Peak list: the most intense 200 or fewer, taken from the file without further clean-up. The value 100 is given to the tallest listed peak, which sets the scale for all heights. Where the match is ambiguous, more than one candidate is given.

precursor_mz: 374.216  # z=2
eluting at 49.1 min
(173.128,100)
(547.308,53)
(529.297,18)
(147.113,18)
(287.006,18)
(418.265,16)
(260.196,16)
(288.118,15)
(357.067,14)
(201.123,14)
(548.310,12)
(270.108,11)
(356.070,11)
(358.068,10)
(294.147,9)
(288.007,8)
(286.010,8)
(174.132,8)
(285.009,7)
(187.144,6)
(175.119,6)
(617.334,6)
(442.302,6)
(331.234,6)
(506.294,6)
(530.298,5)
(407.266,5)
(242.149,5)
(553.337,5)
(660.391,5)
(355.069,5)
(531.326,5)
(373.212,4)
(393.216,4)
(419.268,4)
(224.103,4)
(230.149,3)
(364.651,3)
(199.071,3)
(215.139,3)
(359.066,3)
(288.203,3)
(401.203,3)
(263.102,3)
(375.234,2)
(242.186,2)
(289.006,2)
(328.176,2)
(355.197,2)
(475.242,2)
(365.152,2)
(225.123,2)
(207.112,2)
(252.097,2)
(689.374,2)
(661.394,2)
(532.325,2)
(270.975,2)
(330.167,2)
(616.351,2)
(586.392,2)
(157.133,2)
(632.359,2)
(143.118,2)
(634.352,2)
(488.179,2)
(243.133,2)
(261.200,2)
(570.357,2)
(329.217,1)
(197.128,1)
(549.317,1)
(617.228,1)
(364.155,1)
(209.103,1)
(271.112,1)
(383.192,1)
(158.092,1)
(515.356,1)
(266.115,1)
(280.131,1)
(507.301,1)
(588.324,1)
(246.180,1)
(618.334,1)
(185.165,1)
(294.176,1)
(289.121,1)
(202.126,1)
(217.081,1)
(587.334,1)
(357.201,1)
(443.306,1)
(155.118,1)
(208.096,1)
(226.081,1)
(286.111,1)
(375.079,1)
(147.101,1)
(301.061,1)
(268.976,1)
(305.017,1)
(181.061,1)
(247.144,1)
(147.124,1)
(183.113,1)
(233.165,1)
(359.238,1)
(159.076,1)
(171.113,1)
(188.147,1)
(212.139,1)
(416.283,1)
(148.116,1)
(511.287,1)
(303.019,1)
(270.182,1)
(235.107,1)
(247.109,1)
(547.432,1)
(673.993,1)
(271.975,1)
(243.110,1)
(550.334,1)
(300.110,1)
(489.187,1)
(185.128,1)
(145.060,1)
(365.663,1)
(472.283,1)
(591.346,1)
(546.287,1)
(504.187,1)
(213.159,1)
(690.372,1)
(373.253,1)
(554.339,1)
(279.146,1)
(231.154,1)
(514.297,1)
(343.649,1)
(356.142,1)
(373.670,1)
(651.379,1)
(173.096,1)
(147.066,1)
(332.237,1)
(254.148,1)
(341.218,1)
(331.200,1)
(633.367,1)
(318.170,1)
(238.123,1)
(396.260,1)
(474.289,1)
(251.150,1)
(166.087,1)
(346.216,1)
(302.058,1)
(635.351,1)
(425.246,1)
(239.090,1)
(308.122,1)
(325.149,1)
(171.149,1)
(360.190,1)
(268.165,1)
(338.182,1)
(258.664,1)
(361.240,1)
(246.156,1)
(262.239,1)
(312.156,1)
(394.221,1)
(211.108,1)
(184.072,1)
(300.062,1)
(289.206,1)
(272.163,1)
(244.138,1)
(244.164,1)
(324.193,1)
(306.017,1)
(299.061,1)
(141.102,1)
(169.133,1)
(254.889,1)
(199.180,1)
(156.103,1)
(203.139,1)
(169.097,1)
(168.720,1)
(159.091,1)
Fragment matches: 147.113 -> y1 +K, 260.196 -> y2 +L, 331.234 -> y3 +A, 418.265 -> y4 +S, 547.308 -> y5 +E, 660.391 -> y6 +L, 201.123 -> b2 +SL, 330.167 -> b3 +E, 242.186 -> y2-H2O, 529.297 -> y5-H2O, 183.113 -> b2-H2O, 312.156 -> b3-H2O, 173.128 -> a2, 157.133 -> AL-CO internal, 159.076 -> SA internal, 185.128 -> AL internal, 199.071 -> ES-H2O internal, 215.139 -> LE-CO internal, 217.081 -> ES internal, 225.123 -> LE-H2O internal, 243.133 -> LE internal, 270.108 -> ESA-H2O internal, 288.118 -> ESA internal, 401.203 -> LESA internal, 148.116 -> y1 13C, 174.132 -> a2 13C, 202.126 -> b2 13C, 244.138 -> LE internal 13C, 261.200 -> y2 13C, 271.112 -> ESA-H2O internal 13C, 289.121 -> ESA internal 13C, 332.237 -> y3 13C, 419.268 -> y4 13C, 530.298 -> y5-H2O 13C, 548.310 -> y5 13C, 549.317 -> y5 13C2, 661.394 -> y6 13C
Top candidate: SLESALK [99%]
PTMs: none
Calculated monoisotopic mass: 746.4174 Da
Backbone bonds with an ion: 6 of 6
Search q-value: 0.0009
Order taken from the database: none

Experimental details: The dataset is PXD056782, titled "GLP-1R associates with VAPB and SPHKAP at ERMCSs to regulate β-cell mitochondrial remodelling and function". Organism of origin: Rattus norvegicus. The study asks how the activated GLP-1 receptor in pancreatic beta cells links to mitochondrial remodelling. Anti-FLAG co-immunoprecipitates from rat INS-1 832/3 cells stably expressing SNAP/FLAG-tagged human GLP-1R were analysed by label-free LC-MS/MS to define receptor interactors under vehicle versus brief agonist stimulation. The sample: material: beta cell line (insulinoma cells); extract: anti-FLAG co-immunoprecipitate, on-bead tryptic digest. The sample was digested using trypsin. Measured on Q Exactive (HCD).